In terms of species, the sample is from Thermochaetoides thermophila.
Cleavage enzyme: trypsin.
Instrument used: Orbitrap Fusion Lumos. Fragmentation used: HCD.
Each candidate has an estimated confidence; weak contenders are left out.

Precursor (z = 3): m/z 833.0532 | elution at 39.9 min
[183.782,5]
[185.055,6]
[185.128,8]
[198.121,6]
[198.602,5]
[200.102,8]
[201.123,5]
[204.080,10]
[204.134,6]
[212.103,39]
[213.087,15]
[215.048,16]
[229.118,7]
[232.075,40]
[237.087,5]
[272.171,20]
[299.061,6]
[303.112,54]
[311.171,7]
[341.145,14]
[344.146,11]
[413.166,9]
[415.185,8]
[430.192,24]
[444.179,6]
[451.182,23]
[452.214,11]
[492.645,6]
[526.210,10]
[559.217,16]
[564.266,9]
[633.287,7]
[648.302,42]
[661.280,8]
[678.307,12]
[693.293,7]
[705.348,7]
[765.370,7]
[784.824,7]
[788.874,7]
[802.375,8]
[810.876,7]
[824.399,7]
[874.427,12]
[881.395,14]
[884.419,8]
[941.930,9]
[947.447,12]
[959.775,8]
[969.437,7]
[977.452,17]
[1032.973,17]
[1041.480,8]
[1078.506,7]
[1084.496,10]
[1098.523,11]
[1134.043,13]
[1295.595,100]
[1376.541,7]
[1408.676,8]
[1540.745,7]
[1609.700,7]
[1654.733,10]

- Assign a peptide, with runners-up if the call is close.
  1) AC(+57.02)ALQADLDMLPNHDQTEIGER (99%)

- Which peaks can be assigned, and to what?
  185.128 = internal AL; 200.102 = internal QA; 201.123 = internal DL-CO; 204.080 = a2; 212.103 = internal PN; 229.118 = internal DL; 232.075 = b2; 303.112 = b3; 344.146 = internal DLD; 415.185 = internal ADLD; 648.302 = y11²⁺; 693.293 = internal PNHDQT; 884.419 = y15²⁺; 941.930 = y16²⁺; 947.447 = y8; 977.452 = y17²⁺; 1032.973 = y18-NH3²⁺; 1041.480 = y18²⁺; 1084.496 = y9; 1295.595 = y11; 1408.676 = y12; 1654.733 = y14